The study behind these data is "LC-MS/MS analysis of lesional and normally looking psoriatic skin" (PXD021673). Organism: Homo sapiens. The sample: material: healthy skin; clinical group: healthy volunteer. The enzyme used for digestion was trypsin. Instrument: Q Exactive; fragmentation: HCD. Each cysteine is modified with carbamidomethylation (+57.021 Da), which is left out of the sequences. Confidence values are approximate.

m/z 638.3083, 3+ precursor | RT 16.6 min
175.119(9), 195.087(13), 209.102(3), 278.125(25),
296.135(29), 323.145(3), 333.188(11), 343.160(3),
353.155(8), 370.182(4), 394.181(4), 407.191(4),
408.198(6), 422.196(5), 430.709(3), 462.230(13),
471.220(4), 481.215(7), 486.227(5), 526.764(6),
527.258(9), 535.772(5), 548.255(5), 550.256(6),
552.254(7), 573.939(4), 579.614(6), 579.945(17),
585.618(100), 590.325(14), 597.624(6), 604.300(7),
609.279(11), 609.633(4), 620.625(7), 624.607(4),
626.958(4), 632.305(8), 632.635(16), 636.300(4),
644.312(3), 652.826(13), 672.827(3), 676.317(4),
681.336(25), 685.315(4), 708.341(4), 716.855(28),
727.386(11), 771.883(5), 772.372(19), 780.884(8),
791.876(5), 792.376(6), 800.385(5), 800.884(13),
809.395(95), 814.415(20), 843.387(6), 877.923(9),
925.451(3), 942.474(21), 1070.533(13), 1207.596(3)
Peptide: SAHGQAGPHQQSHKESAR, secure, 99%
PTMs: none
Calculated monoisotopic mass: 1911.9048 Da
Mass error: -0.9 ppm
Share of listed intensity explained: 86%
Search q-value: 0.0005
Source protein: Filaggrin (FLG, P20930)
Location: 1411-1428
Organism: Homo sapiens
Peptide ends: one end was not made by the enzyme
Fragment ions: 175.119: y_1, 195.087: HG internal, 209.102: AH internal, 278.125: b_3-H2O, 296.135: b_3, 323.145: HGQ internal, 333.188: y_3, 353.155: b_4, 394.181: HQQ internal, 422.196: b_9^2+, 462.230: y_4, 481.215: b_5, 486.227: b_10^2+, 526.764: y_9-H2O^2+, 527.258: y_9-NH3^2+, 535.772: y_9^2+, 550.256: b_11^2+, 552.254: b_6, 585.618: y_16^3+, 590.325: y_5, 604.300: y_10^2+, 609.279: b_7, 632.305: parent-H2O^3+, 632.635: parent-NH3^3+, 644.312: y_11-NH3^2+, 652.826: y_11^2+, 672.827: y_12-NH3^2+, 681.336: y_12^2+, 708.341: y_13-NH3^2+, 716.855: y_13^2+, 727.386: y_6, 771.883: y_14-H2O^2+, 772.372: y_14-NH3^2+, 780.884: y_14^2+, 800.385: y_15-H2O^2+, 800.884: y_15-NH3^2+, 809.395: y_15^2+, 814.415: y_7, 843.387: b_9, 877.923: y_16^2+, 925.451: y_8-NH3, 942.474: y_8, 1070.533: y_9, 1207.596: y_10